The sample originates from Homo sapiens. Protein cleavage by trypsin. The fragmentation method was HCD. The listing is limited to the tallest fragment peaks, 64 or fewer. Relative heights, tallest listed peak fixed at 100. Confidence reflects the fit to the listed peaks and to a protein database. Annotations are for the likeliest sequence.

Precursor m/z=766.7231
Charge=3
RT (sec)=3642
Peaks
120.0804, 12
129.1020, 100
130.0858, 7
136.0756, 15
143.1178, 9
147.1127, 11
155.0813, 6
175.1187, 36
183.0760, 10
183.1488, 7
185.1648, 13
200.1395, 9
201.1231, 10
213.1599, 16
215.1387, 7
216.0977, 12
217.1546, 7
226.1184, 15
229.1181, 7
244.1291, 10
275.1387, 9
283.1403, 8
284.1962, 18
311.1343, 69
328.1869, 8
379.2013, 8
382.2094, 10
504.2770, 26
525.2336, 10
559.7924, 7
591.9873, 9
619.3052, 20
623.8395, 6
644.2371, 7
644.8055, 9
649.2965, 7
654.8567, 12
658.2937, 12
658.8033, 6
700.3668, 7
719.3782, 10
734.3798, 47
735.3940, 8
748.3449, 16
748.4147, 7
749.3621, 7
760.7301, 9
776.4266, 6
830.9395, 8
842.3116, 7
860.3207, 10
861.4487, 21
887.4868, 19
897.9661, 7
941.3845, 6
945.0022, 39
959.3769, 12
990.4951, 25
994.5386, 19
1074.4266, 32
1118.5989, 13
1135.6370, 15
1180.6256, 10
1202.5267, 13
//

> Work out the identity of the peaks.
* 155.0813 = a2
* 175.1187 = y1
* 183.0760 = b2
* 244.1291 = y4-NH3 2+
* 283.1403 = a3
* 311.1343 = b3
* 328.1869 = VDL internal
* 504.2770 = y4
* 525.2336 = b5
* 559.7924 = y9 2+
* 619.3052 = y5
* 623.8395 = y10 2+
* 654.8567 = b11 2+
* 719.3782 = b12 2+
* 748.3449 = y6
* 749.3621 = b7-H2O
* 760.7301 = parent-H2O 3+
* 830.9395 = y13 2+
* 861.4487 = y7
* 887.4868 = y14 2+
* 897.9661 = b15 2+
* 945.0022 = y15 2+
* 990.4951 = y8
* 994.5386 = y16 2+
* 1180.6256 = b10

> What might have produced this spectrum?
[Gln->pyro-Glu]-QAQVDLEREKKELEDSLER
Certainty: high
Alternatives: n/a

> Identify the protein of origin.
Huntingtin-interacting protein 1 (HIP1, O00291), residues 501 to 519.